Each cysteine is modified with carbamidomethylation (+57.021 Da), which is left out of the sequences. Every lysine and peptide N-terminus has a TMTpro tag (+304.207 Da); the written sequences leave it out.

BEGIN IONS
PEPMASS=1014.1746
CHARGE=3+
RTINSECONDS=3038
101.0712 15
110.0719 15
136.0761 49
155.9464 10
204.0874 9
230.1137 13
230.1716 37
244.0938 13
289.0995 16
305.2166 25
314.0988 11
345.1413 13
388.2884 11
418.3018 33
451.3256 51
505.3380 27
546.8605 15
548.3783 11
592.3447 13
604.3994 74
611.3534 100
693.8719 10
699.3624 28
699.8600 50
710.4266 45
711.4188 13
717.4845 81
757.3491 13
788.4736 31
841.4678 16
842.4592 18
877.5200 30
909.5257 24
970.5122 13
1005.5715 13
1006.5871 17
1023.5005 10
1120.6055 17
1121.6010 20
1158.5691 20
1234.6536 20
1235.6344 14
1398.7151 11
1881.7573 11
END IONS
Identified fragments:
y1	451.3256
y2	611.3534
y3	710.4266
y4	841.4678
y5	970.5122
b1	418.3018
b2	505.3380
b3	604.3994
b4	717.4845
b5	877.5200
b6	1005.5715
b7	1120.6055
b8	1234.6536
y10-NH3 2+	757.3491
internal-TQ	230.1137
internal-QD	244.0938
internal-CQ	289.0995
internal-TQD	345.1413
immonium Q	101.0712
immonium Y	136.0761
cleaved tag	305.2166
b7 iso1	1121.6010
Proposed peptide: LSVLCQDNYLTQDSEEMVCK (confidence 99%)
PTMs: only the fixed ones; Chemical formula: C116[13C]14H212N28[15N]4O44S3; Calculated monoisotopic mass: 3039.4848 Da; Mass error: +5.6 ppm; Bonds covered: 13 of 19; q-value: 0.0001; Protein match: Complement factor H (Cfh, P06909); Species: Mus musculus; Precursor neutral mass: 3039.502 Da

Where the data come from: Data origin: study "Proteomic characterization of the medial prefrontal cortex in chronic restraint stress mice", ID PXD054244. The specimen is from Mus musculus. The sample: material: medial prefrontal cortex. The proteins were cleaved with trypsin. The mass spectrometer was Orbitrap Fusion Lumos.